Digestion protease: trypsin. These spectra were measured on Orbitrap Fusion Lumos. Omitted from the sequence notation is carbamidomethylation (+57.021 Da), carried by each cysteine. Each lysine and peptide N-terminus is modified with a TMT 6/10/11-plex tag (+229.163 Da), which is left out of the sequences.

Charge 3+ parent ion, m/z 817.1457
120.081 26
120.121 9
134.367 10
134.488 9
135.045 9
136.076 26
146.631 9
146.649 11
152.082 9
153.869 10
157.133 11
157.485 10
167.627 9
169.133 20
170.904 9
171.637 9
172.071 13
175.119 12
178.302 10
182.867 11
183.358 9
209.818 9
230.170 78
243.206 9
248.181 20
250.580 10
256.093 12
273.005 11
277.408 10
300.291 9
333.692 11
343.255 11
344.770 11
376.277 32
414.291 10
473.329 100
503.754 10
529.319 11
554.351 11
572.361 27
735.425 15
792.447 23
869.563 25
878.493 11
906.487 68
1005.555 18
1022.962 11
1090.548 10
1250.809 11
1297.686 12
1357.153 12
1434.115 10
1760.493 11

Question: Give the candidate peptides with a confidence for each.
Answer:
- IAASYGNVISVFEPVSLPK | 0.99

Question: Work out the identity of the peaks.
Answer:
m/z 120.081: imm(F)
m/z 136.076: imm(Y)
m/z 172.071: int. GN
m/z 230.170: tag ion
m/z 343.255: b1
m/z 376.277: y1
m/z 414.291: b2
m/z 473.329: y2
m/z 554.351: b4-18
m/z 572.361: b4
m/z 735.425: b5
m/z 792.447: b6
m/z 869.563: y6
m/z 878.493: a7
m/z 906.487: b7
m/z 1005.555: b8

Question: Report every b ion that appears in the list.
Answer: b1, b2, b4, b5, b6, b7 and b8.

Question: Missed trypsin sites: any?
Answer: There are none.

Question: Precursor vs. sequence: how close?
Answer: Using the theoretical m/z of 817.1417, one obtains an error of +4.8 ppm.

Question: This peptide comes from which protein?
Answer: DmX-like protein 1 (Dmxl1, Q6PNC0), residues 72 to 90.